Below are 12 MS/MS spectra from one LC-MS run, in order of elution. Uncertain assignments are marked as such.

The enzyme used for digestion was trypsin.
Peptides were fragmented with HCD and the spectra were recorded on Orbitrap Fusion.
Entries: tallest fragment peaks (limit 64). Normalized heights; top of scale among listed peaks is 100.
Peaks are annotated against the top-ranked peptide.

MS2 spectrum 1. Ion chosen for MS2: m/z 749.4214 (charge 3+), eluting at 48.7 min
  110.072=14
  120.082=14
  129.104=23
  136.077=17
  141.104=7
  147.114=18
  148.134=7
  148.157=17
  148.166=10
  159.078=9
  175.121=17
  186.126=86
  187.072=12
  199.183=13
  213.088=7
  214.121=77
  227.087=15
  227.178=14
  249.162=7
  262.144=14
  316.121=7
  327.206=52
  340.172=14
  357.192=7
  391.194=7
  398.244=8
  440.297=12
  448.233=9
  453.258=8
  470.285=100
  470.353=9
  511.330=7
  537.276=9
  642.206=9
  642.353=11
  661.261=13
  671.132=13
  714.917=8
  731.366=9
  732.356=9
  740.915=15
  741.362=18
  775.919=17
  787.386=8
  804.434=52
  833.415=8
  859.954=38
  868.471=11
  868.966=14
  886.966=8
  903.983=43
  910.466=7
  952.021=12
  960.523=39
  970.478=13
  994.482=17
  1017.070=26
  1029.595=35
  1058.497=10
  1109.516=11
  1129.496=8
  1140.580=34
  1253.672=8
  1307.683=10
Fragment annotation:
ion	m/z
y1 +K	147.114
y2 +D	262.144
y7	833.415
y8 +H	970.478
y10 +GI	1140.580
y11 +I	1253.672
y14++ +PSL	775.919
y15++ +G	804.434
y16++ +Q	868.471
y17++ +A	903.983
y18++ +L	960.523
y19++ +I	1017.070
b2 +NV	214.121
b3 +I	327.206
b4 +L	440.297
b5 +A	511.330
y1-H2O	129.104
y16-NH3++	859.954
y18-NH3++	952.021
a2	186.126
IL-CO internal	199.183
IL internal	227.178
imm H	110.072
y16++ iso1	868.966
Candidate peptides: {"NVILAQGPSLIGIHANEKEDK": 0.99}
Calculated mass: 2245.2066 Da | Backbone bonds with an ion: 12 of 20 | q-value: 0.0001

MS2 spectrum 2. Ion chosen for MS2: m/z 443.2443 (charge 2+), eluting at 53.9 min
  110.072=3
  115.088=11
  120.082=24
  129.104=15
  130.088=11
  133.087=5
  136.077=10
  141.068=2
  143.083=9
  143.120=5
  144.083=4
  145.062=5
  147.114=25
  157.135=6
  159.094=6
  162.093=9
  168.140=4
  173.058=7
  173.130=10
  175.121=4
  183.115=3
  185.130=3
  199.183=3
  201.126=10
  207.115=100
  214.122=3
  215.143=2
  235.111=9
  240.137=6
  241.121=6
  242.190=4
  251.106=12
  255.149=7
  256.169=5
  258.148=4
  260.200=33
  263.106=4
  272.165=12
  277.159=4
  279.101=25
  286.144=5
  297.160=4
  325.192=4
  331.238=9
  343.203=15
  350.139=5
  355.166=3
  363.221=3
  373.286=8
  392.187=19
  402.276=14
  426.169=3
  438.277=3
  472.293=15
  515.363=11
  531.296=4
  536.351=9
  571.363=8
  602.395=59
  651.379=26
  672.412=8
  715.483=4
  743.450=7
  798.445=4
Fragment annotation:
ion	m/z
y1 +K	147.114
y2 +L	260.200
y3 +L	373.286
y4 +Y	536.351
y5 +D	651.379
y6 +F	798.445
b2 +SF	235.111
b3 +D	350.139
y1-H2O	129.104
y1-NH3	130.088
y2-H2O	242.190
a2	207.115
DYL internal	392.187
FDY internal	426.169
imm F	120.082
imm Y	136.077
Candidate peptides: {"SFDYLLK": 0.99}
Calculated mass: 884.4644 Da | Backbone bonds with an ion: 6 of 6 | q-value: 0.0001

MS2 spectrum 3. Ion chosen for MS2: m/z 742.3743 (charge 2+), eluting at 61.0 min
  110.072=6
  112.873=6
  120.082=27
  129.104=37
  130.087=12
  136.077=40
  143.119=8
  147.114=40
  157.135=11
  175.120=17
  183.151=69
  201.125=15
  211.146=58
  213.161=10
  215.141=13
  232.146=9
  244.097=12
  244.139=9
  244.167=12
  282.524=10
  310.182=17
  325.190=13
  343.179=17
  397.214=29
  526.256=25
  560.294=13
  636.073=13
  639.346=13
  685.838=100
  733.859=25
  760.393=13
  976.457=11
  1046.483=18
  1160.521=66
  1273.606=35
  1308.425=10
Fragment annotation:
ion	m/z
y1 +K	147.114
y2 +Y	310.182
y3 +S	397.214
y4 +E	526.256
y5 +I	639.346
y8 +EDY	1046.483
y9 +N	1160.521
y10 +L	1273.606
y11++ +P	685.838
b2 +LP	211.146
y1-H2O	129.104
y1-NH3	130.087
a2	183.151
prec-NH3++	733.859
NE internal	244.097
PLN internal	325.190
imm Y	136.077
Candidate peptides: {"LPLNEDYIESYK": 0.90}
Calculated mass: 1482.7242 Da | Backbone bonds with an ion: 9 of 11 | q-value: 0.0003

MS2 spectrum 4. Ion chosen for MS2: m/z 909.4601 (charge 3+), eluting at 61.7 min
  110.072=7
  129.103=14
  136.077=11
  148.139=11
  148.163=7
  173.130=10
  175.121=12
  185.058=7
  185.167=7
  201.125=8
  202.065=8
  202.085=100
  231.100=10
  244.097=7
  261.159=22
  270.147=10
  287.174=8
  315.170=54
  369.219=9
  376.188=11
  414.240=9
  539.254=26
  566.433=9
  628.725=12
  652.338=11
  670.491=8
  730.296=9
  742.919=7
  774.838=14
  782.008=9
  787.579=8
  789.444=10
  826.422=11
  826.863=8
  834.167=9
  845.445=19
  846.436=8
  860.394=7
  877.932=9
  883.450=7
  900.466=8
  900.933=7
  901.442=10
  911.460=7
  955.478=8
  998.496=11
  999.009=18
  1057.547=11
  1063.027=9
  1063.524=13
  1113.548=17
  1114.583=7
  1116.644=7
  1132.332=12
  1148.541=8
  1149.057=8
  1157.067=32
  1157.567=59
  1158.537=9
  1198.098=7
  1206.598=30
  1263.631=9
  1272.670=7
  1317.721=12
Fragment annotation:
ion	m/z
y2 +NK	261.159
y3 +D	376.188
y4 +Y	539.254
y5 +I	652.338
y14++	826.422
y16++ +GI	911.460
y18++ +SS	998.496
y19++ +E	1063.027
y20++ +T	1113.548
y21++ +S	1157.067
y22++ +V	1206.598
b2 +SN	202.085
b3 +I	315.170
b4 +V	414.240
y1-H2O	129.103
y21-NH3++	1148.541
y22-NH3++	1198.098
b2-NH3	185.058
a3	287.174
TE internal	231.100
imm H	110.072
imm Y	136.077
y19++ iso1	1063.524
y21++ iso1	1157.567
Candidate peptides: {"SNIVSTESSGITQHTGAYQIIYDNK": 0.99}
Calculated mass: 2725.3195 Da | Backbone bonds with an ion: 12 of 24 | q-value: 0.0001

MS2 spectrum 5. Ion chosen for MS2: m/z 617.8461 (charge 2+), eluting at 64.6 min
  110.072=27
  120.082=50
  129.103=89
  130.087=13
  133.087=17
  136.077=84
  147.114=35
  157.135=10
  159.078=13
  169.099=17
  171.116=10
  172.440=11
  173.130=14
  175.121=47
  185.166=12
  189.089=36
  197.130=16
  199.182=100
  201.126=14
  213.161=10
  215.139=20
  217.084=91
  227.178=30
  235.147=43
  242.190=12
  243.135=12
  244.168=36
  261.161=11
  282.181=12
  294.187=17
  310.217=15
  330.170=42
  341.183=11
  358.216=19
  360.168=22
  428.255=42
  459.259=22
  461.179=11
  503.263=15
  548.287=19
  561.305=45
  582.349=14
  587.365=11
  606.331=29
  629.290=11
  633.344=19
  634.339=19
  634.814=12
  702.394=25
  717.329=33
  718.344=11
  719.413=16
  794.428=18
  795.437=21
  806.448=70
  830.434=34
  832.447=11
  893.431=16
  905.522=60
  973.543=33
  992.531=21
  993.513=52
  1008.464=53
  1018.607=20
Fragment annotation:
ion	m/z
y1 +K	147.114
y2 +P	244.168
y3 +N	358.216
y4 +T	459.259
y5 +F	606.331
y6 +L	719.413
y7 +S	806.448
y8 +V	905.522
y9 +I	1018.607
b2 +SE	217.084
b3 +I	330.170
y1-H2O	129.103
y1-NH3	130.087
y3-NH3	341.183
y6-NH3	702.394
a2	189.089
imm F	120.082
Candidate peptides: {"SEIVSLFTNPK": 0.99}
Calculated mass: 1233.6605 Da | Backbone bonds with an ion: 9 of 10 | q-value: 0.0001

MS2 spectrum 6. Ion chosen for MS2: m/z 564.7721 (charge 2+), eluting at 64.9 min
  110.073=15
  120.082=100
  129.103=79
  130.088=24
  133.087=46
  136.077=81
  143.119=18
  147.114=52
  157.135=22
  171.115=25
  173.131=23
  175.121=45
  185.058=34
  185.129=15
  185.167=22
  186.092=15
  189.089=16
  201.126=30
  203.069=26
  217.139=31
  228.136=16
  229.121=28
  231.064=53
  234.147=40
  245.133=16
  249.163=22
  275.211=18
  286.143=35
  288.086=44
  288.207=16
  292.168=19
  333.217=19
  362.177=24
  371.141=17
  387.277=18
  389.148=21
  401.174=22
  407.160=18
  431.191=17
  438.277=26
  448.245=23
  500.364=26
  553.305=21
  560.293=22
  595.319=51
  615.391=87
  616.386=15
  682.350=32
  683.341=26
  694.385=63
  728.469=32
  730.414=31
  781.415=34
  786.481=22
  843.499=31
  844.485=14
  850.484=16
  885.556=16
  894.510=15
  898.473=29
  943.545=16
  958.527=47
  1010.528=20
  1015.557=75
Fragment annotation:
ion	m/z
y1 +K	147.114
y2 +S	234.147
y3 +V	333.217
y4 +D	448.245
y5 +F	595.319
y6 +V	694.385
y8 +GF	898.473
b2 +DD	231.064
b3 +G	288.086
y1-H2O	129.103
y1-NH3	130.088
a2	203.069
VFD internal	362.177
imm F	120.082
Candidate peptides: {"DDGFVFDVSK": 0.99}
Calculated mass: 1127.5135 Da | Backbone bonds with an ion: 8 of 9 | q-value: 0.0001

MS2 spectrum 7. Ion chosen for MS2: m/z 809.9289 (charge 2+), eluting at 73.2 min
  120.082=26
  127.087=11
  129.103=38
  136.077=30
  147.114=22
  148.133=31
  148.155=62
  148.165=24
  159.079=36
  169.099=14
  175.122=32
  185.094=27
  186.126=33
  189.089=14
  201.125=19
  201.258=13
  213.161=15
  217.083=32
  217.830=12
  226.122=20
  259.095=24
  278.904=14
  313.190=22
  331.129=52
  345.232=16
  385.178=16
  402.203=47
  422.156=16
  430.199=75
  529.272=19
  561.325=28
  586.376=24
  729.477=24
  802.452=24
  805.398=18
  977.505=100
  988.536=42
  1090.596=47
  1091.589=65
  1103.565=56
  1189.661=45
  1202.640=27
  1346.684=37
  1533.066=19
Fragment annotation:
ion	m/z
y1 +K	147.114
y8	977.505
y9 +L	1090.596
y10 +V	1189.661
b2 +SE	217.083
b3 +N	331.129
b4 +V	430.199
b5 +V	529.272
y1-H2O	129.103
a2	189.089
a4	402.203
NVV internal	313.190
imm F	120.082
Candidate peptides: {"SENVVLPTLDEQFK": 0.90}
Calculated mass: 1617.8250 Da | Backbone bonds with an ion: 6 of 13 | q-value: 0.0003

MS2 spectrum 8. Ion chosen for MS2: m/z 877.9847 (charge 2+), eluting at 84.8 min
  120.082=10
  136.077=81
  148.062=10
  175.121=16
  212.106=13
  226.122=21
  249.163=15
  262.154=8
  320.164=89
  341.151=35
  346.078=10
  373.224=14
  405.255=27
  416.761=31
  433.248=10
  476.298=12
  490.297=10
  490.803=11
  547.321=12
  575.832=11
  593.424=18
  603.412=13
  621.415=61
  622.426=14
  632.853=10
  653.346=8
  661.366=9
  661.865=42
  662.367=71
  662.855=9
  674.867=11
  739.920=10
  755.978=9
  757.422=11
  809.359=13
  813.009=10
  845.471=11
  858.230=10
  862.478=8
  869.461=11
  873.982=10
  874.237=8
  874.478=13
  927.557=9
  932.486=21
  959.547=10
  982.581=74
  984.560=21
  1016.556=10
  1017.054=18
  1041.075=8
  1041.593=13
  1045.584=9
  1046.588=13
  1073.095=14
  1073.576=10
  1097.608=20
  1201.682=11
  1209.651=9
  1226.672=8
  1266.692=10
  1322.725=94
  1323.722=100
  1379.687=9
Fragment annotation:
ion	m/z
y1 +R	175.121
y3 +PT	373.224
y9	982.581
y10 +D	1097.608
y12 +PQ	1322.725
y12++	661.865
b3 +VGY	320.164
b4 +I	433.248
y12-NH3++	653.346
a4	405.255
PQD internal	341.151
imm Y	136.077
y12 iso1	1323.722
Candidate peptides: {"VGYIPQDPLTALNPTR": 0.90}
Calculated mass: 1753.9363 Da | Backbone bonds with an ion: 6 of 15 | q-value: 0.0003

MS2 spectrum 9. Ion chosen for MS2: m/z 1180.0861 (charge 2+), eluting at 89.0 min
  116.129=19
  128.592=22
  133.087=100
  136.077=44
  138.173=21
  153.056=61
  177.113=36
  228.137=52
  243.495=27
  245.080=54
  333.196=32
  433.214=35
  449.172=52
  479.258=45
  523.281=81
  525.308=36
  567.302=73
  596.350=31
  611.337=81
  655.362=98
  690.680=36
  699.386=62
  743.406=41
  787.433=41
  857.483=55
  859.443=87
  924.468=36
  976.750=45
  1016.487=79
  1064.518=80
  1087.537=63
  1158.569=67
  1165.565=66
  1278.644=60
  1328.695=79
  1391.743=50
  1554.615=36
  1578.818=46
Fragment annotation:
ion	m/z
y10	1016.487
y11 +A	1087.537
y12 +A	1158.569
y14 +AV	1328.695
b2 +DE	245.080
b4 +FG	449.172
Candidate peptides: {"DEFGIDPSAVAVAAGPAAEVSEEK": 0.90}
Calculated mass: 2358.1227 Da | Backbone bonds with an ion: 6 of 23 | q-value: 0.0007

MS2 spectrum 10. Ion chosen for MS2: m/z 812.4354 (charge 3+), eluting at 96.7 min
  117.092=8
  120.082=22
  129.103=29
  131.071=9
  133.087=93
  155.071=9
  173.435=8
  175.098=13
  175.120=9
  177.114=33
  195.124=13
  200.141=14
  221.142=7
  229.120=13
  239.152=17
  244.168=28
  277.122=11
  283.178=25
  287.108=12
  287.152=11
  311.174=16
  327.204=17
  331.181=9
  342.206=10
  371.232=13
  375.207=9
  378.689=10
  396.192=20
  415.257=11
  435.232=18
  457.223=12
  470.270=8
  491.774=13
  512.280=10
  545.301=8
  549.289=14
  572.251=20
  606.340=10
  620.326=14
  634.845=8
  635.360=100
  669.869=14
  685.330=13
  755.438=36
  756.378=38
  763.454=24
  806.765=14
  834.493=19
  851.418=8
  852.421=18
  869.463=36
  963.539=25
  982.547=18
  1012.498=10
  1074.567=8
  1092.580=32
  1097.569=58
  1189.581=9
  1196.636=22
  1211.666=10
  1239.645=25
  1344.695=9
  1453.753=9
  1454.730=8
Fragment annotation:
ion	m/z
y1 +R	175.120
y5	635.360
y6 +K	763.454
y7 +A	834.493
y8 +E	963.539
y9 +E	1092.580
y10 +F	1239.645
y10++	620.326
y11++ +V	669.869
y12 +D	1453.753
b4	457.223
b5 +D	572.251
b6 +I	685.330
b7 +A	756.378
b7++	378.689
b8 +I	869.463
b8++	435.232
b9 +L	982.547
b9++	491.774
b10 +D	1097.569
b10++	549.289
b11 +V	1196.636
y9-H2O	1074.567
b8-NH3	852.421
b13-H2O	1454.730
prec-NH3+++	806.765
AK internal	200.141
DI internal	229.120
FE internal	277.122
ILD internal	342.206
imm F	120.082
Candidate peptides: {"RGQDDIAILDVFEEAKPIYSR": 0.99}
Calculated mass: 2434.2492 Da | Backbone bonds with an ion: 14 of 20 | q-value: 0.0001

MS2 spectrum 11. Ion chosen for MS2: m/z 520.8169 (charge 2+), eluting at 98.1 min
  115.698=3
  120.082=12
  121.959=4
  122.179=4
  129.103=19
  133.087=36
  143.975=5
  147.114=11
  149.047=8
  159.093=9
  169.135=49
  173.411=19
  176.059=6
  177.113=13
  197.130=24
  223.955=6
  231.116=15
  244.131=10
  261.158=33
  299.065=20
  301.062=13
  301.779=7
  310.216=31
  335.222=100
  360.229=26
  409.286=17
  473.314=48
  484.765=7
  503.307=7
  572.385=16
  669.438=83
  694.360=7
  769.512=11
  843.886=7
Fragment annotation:
ion	m/z
y1 +K	147.114
y2 +N	261.158
y3 +V	360.229
y4 +L	473.314
y5 +V	572.385
y6 +P	669.438
y6++	335.222
y1-H2O	129.103
y2-NH3	244.131
a2	231.116
PV-CO internal	169.135
PV internal	197.130
LPV internal	310.216
PVLV internal	409.286
imm F	120.082
Candidate peptides: {"[Gln->pyro-Glu]-QFLPVLVNK": 0.99}
Calculated mass: 1039.6066 Da | Backbone bonds with an ion: 6 of 8 | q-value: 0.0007

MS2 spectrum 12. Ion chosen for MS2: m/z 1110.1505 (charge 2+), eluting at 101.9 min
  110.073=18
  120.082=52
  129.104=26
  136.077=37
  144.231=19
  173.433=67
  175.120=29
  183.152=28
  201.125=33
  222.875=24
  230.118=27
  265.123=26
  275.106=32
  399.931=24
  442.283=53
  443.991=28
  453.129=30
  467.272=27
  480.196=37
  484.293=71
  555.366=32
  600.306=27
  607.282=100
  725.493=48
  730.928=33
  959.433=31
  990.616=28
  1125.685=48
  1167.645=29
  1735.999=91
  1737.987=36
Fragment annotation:
ion	m/z
y1 +R	175.120
y4 +PIG	442.283
y5 +L	555.366
y11	1125.685
y17	1735.999
b5	484.293
b5-NH3	467.272
Candidate peptides: {"KAVNAPLETGITAIDAVLPIGR": 0.60}